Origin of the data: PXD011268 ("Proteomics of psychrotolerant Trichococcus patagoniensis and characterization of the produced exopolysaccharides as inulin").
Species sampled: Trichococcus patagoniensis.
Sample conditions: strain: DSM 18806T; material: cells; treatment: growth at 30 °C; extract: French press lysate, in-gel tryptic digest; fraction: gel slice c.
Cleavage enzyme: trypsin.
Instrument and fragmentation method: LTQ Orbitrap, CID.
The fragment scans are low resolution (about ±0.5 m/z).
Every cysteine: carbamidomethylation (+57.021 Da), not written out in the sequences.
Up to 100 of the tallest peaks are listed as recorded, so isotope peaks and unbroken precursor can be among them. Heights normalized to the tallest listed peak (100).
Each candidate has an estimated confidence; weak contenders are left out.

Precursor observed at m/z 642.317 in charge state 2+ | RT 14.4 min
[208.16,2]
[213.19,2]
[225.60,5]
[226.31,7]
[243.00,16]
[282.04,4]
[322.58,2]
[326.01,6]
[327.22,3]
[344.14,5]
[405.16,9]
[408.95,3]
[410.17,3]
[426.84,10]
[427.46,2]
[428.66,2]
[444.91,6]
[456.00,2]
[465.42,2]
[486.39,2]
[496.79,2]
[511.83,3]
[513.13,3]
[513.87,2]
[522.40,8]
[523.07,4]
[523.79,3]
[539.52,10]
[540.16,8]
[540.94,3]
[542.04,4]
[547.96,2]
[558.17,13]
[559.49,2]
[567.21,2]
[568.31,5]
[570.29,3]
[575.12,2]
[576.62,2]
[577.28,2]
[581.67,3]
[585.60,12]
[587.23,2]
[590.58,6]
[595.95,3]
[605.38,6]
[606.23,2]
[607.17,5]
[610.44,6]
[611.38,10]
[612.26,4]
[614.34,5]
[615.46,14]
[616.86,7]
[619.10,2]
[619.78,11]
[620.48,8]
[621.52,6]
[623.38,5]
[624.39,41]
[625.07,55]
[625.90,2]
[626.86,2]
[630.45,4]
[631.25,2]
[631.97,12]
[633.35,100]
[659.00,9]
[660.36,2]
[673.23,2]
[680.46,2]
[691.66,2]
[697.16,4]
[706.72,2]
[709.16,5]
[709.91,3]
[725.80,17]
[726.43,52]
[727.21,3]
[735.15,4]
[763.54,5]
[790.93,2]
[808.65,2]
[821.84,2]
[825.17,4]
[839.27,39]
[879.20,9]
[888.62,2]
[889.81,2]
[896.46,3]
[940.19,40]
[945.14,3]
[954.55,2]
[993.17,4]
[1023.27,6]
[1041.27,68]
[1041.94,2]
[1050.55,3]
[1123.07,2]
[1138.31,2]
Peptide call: NQTTITGYNSGK (99%)
Elemental formula: C53H86N16O21; Calculated mass: 1282.6153 Da; From protein: Ribonuclease HIII (rnhC, A0A2T5IKL4); Taxon: Trichococcus patagoniensis; Neutral mass: 1282.619 Da
Annotated peaks:
mz,ion
633.35,p-H2O(2+)
1041.27,y10
625.07,y6
726.43,y7
940.19,y9
839.27,y8
243.00,b2
558.17,b5
585.60,y11(2+)
426.84,b4-H2O
405.16,y4
659.00,b6
879.20,b8
540.16,b5-H2O
444.91,b4
326.01,b3-H2O
1023.27,y10-H2O
344.14,b3
607.17,y6-H2O
709.16,y7-NH3
993.17,b9
625.90,y6+i